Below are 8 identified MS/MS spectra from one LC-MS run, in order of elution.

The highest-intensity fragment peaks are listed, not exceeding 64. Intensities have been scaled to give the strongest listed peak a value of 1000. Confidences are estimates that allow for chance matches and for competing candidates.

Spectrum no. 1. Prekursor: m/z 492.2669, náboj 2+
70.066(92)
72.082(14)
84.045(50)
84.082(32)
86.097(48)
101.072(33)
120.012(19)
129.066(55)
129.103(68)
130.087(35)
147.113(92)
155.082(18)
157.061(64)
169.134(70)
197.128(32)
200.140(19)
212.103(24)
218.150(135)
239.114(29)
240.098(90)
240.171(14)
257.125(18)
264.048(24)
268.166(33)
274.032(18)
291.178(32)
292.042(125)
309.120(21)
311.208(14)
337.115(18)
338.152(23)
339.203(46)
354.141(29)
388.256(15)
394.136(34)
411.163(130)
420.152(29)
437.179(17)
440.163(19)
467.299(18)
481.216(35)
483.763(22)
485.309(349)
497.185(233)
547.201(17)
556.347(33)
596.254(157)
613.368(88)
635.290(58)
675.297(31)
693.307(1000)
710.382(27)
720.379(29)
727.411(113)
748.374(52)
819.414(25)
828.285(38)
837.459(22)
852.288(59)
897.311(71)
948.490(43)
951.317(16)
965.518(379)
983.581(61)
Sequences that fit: {"QQNGAPGIAK": "secure"}
PTMs: none
Matched intensity: 38%
Cleavages seen: 7 of 9
Explained peaks: imm. P = 70.066, imm. Q-NH3 = 84.045, imm. K-NH3 = 84.082, imm. L/I = 86.097, a1 = 101.072, y1-H2O = 129.103, y1-NH3 = 130.087, y1 = 147.113, y2-H2O = 200.140, y2 = 218.150, b2-H2O = 239.114, b2-NH3 = 240.098, b2 = 257.125, int PGI = 268.166, int APGI = 339.203, b3-NH3 = 354.141, y4 = 388.256, b4-NH3 = 411.163, b5-H2O = 481.216, y5 = 485.309, y6 = 556.347, y7 = 613.368, b7-H2O = 635.290, y8-NH3 = 710.382, y8 = 727.411, b8-H2O = 748.374, b9-H2O = 819.414

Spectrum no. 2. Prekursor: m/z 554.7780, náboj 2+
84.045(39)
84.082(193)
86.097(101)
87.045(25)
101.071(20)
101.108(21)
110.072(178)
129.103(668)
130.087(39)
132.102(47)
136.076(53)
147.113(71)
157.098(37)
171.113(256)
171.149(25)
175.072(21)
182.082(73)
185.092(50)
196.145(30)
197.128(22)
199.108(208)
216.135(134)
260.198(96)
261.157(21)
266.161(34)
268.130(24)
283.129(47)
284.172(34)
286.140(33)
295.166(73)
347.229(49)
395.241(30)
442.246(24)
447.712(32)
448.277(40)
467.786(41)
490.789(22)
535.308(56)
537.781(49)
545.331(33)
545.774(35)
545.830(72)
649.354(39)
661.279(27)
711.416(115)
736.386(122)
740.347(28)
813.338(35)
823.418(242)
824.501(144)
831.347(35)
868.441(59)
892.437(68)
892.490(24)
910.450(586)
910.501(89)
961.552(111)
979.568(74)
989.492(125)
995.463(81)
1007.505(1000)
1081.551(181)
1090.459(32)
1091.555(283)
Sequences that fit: {"TPSSSNSTSKL": "secure"}
PTMs: none
Matched intensity: 55%
Cleavages seen: 10 of 10
Explained peaks: imm. K-NH3 = 84.082, imm. L/I = 86.097, imm. K = 101.108, y1 = 132.102, int PS-CO = 157.098, a2 = 171.113, int SS = 175.072, int PS = 185.092, b2 = 199.108, int SK = 216.135, y2 = 260.198, b3-H2O = 268.130, b3 = 286.140, y3 = 347.229, y4 = 448.277, y5 = 535.308, parent-H2O++ = 545.774, y6 = 649.354, b7 = 661.279, y7 = 736.386, y8 = 823.418, b9-H2O = 831.347, y9-H2O = 892.437, y9 = 910.450, y10-H2O = 989.492, y10 = 1007.505

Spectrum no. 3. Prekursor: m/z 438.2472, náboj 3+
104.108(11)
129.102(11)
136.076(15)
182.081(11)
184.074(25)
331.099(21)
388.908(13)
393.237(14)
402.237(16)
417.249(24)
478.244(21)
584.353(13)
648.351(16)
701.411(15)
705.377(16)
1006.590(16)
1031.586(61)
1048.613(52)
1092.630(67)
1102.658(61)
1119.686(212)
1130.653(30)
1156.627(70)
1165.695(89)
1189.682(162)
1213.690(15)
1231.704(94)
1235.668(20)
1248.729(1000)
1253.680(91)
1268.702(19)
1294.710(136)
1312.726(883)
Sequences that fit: {"RPRPGTGLGRVM[Oxidation]": "probable"}
PTMs: oxidation on M12
Matched intensity: 37%
Cleavages seen: 4 of 11
Explained peaks: b3-NH3 = 393.237, y4 = 478.244, y6-CH4SO = 584.353, y6 = 648.351, b7-NH3 = 705.377, b10-NH3 = 1031.586, b10 = 1048.613, y11-CH4SO = 1092.630, b11-NH3 = 1130.653, y11 = 1156.627, parent = 1312.726

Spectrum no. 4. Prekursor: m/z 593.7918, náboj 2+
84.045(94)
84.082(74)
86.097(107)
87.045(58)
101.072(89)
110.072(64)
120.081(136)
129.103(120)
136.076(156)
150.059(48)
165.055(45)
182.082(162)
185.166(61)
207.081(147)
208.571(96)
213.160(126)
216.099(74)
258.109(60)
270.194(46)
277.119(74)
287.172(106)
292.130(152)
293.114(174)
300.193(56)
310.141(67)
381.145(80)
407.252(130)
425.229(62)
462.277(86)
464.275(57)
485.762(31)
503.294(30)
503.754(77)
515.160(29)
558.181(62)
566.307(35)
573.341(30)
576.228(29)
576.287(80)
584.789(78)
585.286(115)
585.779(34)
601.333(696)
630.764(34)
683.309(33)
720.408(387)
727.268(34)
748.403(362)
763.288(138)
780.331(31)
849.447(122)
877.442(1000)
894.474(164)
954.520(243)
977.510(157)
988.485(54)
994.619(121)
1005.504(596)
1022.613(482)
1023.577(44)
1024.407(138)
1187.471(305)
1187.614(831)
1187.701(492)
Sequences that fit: {"RLHGHFEQY": "secure"}
PTMs: none
Matched intensity: 51%
Cleavages seen: 7 of 8
Explained peaks: imm. E-H2O = 84.045, imm. L/I = 86.097, imm. Q = 101.072, imm. H = 110.072, imm. F = 120.081, imm. Y = 136.076, y1 = 182.082, int EQ = 258.109, b2 = 270.194, int FE = 277.119, y2-H2O = 292.130, y2-NH3 = 293.114, y2 = 310.141, b3 = 407.252, b4 = 464.275, a5 = 573.341, parent-H2O++ = 584.789, b5 = 601.333, a6 = 720.408, b6 = 748.403, y6 = 780.331, a7 = 849.447, b7 = 877.442, a8 = 977.510, b8-NH3 = 988.485, b8 = 1005.504

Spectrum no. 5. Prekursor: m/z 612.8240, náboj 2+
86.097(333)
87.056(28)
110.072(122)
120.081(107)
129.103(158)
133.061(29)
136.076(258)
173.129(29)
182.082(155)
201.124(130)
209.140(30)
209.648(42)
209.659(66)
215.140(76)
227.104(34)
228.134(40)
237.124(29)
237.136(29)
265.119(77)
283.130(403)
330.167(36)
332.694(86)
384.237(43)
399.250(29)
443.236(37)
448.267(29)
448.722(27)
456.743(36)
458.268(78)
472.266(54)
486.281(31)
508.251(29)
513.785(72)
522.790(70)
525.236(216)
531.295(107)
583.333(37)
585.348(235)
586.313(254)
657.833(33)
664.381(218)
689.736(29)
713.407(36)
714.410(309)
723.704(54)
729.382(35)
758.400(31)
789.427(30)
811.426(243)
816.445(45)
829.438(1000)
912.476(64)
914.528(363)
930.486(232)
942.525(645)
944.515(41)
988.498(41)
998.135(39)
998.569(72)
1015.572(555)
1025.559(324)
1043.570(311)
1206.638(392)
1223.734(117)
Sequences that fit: {"VQRAMKDLTY": "secure"}
PTMs: none
Matched intensity: 61%
Cleavages seen: 7 of 9
Explained peaks: imm. L/I = 86.097, imm. Y = 136.076, y1 = 182.082, int LT = 215.140, b2 = 228.134, y2-H2O = 265.119, y2 = 283.130, int DLT = 330.167, b3 = 384.237, b5 = 586.313, b6 = 714.410, b7-H2O = 811.426, b7 = 829.438, a8 = 914.528, b8 = 942.525, a9 = 1015.572, b9-H2O = 1025.559, b9 = 1043.570

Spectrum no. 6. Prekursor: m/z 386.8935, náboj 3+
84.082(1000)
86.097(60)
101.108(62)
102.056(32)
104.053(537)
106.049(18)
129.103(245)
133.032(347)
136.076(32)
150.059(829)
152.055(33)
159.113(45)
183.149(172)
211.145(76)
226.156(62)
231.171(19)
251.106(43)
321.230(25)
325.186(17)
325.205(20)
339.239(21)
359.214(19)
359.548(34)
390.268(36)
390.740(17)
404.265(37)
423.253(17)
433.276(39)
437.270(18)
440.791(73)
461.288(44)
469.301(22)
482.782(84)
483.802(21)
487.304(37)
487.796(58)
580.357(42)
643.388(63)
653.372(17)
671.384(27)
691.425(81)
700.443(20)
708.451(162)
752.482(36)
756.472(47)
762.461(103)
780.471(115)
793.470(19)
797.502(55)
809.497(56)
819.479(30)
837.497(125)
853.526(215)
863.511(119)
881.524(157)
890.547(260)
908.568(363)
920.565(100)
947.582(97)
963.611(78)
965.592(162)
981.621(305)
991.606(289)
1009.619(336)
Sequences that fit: {"KPINVRVTTM": "secure"}
PTMs: none
Matched intensity: 58%
Cleavages seen: 6 of 9
Explained peaks: imm. K-NH3 = 84.082, imm. L/I = 86.097, a1 = 101.108, imm. M = 104.053, y1 = 150.059, int PI-CO = 183.149, int PI = 211.145, b2 = 226.156, y2 = 251.106, b3-H2O = 321.230, int PIN = 325.186, b3 = 339.239, b7++ = 404.265, int PINVR = 580.357, b6-NH3 = 691.425, b6 = 708.451, b8 = 908.568, a9 = 981.621, b9-H2O = 991.606, b9 = 1009.619

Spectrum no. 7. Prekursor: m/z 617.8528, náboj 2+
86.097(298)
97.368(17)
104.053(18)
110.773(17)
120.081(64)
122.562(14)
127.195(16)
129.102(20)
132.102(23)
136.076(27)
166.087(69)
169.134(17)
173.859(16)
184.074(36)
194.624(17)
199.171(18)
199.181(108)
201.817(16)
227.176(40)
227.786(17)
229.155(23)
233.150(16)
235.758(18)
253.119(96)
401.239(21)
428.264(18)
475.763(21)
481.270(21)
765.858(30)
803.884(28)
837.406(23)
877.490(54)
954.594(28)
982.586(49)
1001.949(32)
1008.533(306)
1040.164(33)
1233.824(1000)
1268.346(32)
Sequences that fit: {"LLMQQRLVSF": "probable"}
PTMs: none
Matched intensity: 42%
Cleavages seen: 4 of 9
Explained peaks: imm. L/I = 86.097, imm. M = 104.053, imm. F = 120.081, y1 = 166.087, a2 = 199.181, b2 = 227.176, y2 = 253.119, y7 = 877.490, a8 = 954.594, b8 = 982.586, y8 = 1008.533

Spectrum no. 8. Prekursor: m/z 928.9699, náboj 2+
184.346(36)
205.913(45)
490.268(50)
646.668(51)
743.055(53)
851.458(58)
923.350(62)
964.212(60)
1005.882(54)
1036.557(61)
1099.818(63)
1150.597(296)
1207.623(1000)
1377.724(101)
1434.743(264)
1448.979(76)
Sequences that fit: {"TSSFGGLGGGSVRFGPGVAF": "probable"}
PTMs: none
Matched intensity: 76%
Cleavages seen: 6 of 19
Explained peaks: y5 = 490.268, y10 = 1036.557, y12 = 1150.597, y13 = 1207.623, y15 = 1377.724, y16 = 1434.743

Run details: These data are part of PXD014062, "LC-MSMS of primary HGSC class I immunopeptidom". organism=Homo sapiens. Tumor homogenized in CHAPS lysis buffer; MHC class I peptides immunoprecipitated with W6/32 antibody beads, dried; nano-LC C18 56-min gradient on Q Exactive HF, data-dependent top-20 MS/MS. The peptides were analyzed without enzymatic digestion. The peptides were measured on Q Exactive HF.